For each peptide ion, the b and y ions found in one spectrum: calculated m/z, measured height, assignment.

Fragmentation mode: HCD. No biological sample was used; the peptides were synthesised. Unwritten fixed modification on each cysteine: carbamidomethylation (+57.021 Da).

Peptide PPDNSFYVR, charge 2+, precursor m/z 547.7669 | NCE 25
175.119  100 y1, 195.113  26 b2, 274.187  9 y2, 310.140  29 b3, 424.183  18 b4,
437.251  23 y3, 499.241  1000 y8++, 511.215  7 b5, 584.319  38 y4, 658.283  15 b6,
671.351  55 y5, 785.394  103 y6, 821.346  47 b7, 900.421  163 y7, 920.415  72 b8,
997.474  517 y8

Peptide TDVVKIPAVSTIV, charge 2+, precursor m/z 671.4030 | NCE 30
118.086  28 y1, 217.082  428 b2, 231.170  591 y2, 316.150  532 b3, 332.218  35 y3,
377.229  24 b7++, 412.747  154 b8++, 415.219  319 b4, 419.250  55 y4, 462.282  1000 b9++,
505.798  110 b10++, 518.318  14 y5, 543.314  134 b5, 556.322  32 b11++, 656.398  952 b6,
686.408  136 y7, 753.451  18 b7, 799.492  40 y8, 824.488  784 b8, 923.556  580 b9,
927.587  58 y9, 1010.588  148 b10, 1026.656  44 y10, 1111.636  423 b11, 1125.724  23 y11

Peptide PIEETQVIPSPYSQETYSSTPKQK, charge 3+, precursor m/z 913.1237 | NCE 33
147.113  77 y1, 211.144  357 b2, 275.171  159 y2, 340.187  426 b3, 403.266  74 y3,
469.229  561 b4, 500.319  1000 y4, 570.277  253 b5, 601.367  111 y5, 692.341  94 y12++,
698.336  731 b6, 775.431  403 y7, 797.404  945 b7, 822.399  585 y14++, 865.915  118 y15++,
910.488  391 b8, 914.442  415 y16++, 938.494  360 y8, 970.984  165 y17++, 1039.542  468 y9,
1094.573  60 b10, 1168.584  335 y10, 1296.643  113 y11, 1383.675  220 y12, 1546.738  74 y13,
1643.791  133 y14, 1827.876  190 y16

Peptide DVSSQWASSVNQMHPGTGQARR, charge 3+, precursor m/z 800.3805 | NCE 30
175.119  143 y1, 215.103  306 b2, 302.135  117 b3, 389.167  31 b4, 421.733  275 y8++,
490.263  86 y9++, 517.225  44 b5, 555.783  32 y10++, 676.834  113 y12++, 703.305  35 b6,
726.368  67 y13++, 769.884  179 y14++, 774.342  35 b7, 813.400  563 y15++, 848.918  887 y16++,
941.958  1000 y17++, 1005.987  245 y18++, 1049.503  249 y19++, 1093.019  532 y20++

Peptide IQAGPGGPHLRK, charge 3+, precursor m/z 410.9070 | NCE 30
147.113  43 y1, 242.150  196 b2, 277.182  14 y4++, 303.214  74 y2, 313.187  25 b3,
325.708  50 y5++, 354.219  120 y6++, 370.208  5 b4, 382.730  180 y7++, 416.298  105 y3,
431.256  1000 y8++, 459.767  733 y9++, 464.754  6 b10++, 495.286  784 y10++, 542.804  19 b11++,
553.357  51 y4, 559.315  89 y11++, 650.410  235 y5, 707.431  143 y6, 764.453  255 y7,
861.505  112 y8, 918.527  104 y9, 989.564  15 y10

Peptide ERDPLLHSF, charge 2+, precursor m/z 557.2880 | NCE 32
166.086  90 y1, 253.118  94 y2, 286.151  26 b2, 390.177  176 y3, 401.178  226 b3,
431.233  295 b7++, 474.749  240 b8++, 492.767  38 y8++, 498.231  17 b4, 503.261  24 y4,
611.315  192 b5, 713.398  43 y6, 724.399  1000 b6, 861.458  95 b7, 948.490  8 b8